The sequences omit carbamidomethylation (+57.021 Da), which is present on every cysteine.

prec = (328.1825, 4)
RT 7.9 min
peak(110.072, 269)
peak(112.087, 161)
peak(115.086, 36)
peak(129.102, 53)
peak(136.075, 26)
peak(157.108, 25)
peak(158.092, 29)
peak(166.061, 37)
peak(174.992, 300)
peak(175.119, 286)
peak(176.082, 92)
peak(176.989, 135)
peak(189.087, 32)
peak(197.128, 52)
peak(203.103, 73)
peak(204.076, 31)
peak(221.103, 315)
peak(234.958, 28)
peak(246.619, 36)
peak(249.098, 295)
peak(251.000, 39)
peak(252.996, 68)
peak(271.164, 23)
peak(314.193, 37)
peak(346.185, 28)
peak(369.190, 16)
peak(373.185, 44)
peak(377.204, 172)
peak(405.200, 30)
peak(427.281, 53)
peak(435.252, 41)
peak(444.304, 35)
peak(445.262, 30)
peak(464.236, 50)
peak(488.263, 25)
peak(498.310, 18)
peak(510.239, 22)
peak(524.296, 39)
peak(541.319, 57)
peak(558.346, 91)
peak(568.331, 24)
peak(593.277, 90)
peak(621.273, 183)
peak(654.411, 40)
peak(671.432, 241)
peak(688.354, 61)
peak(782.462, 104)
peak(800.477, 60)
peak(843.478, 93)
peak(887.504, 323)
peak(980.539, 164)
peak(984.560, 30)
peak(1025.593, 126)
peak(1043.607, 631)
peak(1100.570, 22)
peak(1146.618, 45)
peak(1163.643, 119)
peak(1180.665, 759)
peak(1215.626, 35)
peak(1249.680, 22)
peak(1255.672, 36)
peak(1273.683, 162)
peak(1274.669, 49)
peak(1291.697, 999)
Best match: EHRSELNLRR (prob. 99%)
Theoretical neutral mass: 1308.7011 Da; Intensity explained: 54%; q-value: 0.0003; From protein: Glucose-6-phosphate isomerase (GPI, P06744); Protein's organism: Homo sapiens; Precursor neutral mass: 1308.701 Da; Order not fixed by the main ion series: L8-R9
Fragment matches:
peak(110.072, 269) <imm. H>
peak(112.087, 161) <imm. R-NH3>
peak(115.086, 36) <?>
peak(129.102, 53) <?>
peak(136.075, 26) <?>
peak(157.108, 25) <y1-H2O>
peak(158.092, 29) <y1-NH3>
peak(166.061, 37) <?>
peak(174.992, 300) <?>
peak(175.119, 286) <y1>
peak(176.082, 92) <?>
peak(176.989, 135) <?>
peak(189.087, 32) <?>
peak(197.128, 52) <?>
peak(203.103, 73) <b3-H2O^2+>
peak(204.076, 31) <?>
peak(221.103, 315) <?>
peak(234.958, 28) <?>
peak(246.619, 36) <b4-H2O^2+>
peak(249.098, 295) <b2-H2O>
peak(251.000, 39) <?>
peak(252.996, 68) <?>
peak(271.164, 23) <y4-NH3^2+>
peak(314.193, 37) <y2-NH3>
peak(346.185, 28) <?>
peak(369.190, 16) <?>
peak(373.185, 44) <internal RSE>
peak(377.204, 172) <?>
peak(405.200, 30) <b3-H2O>
peak(427.281, 53) <y3-NH3>
peak(435.252, 41) <y7-H2O^2+>
peak(444.304, 35) <y3>
peak(445.262, 30) <?>
peak(464.236, 50) <?>
peak(488.263, 25) <?>
peak(498.310, 18) <?>
peak(510.239, 22) <b4>
peak(524.296, 39) <?>
peak(541.319, 57) <y4-NH3>
peak(558.346, 91) <y4>
peak(568.331, 24) <?>
peak(593.277, 90) <?>
peak(621.273, 183) <b5-H2O>
peak(654.411, 40) <?>
peak(671.432, 241) <y5>
peak(688.354, 61) <?>
peak(782.462, 104) <y6-H2O>
peak(800.477, 60) <y6>
peak(843.478, 93) <?>
peak(887.504, 323) <y7>
peak(980.539, 164) <?>
peak(984.560, 30) <?>
peak(1025.593, 126) <y8-H2O>
peak(1043.607, 631) <y8>
peak(1100.570, 22) <?>
peak(1146.618, 45) <?>
peak(1163.643, 119) <y9-NH3>
peak(1180.665, 759) <y9>
peak(1215.626, 35) <?>
peak(1249.680, 22) <?>
peak(1255.672, 36) <?>
peak(1273.683, 162) <?>
peak(1274.669, 49) <?>
peak(1291.697, 999) <?>

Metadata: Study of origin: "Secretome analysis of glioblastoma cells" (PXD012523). The material is from Homo sapiens. The sample: strain: LN308 glioblastoma cell line; material: conditioned medium (secretome); medium: serum-free DMEM; extract: ethanol-precipitated proteins, tryptic digest. Digestion: trypsin. The measurements were made on Q Exactive.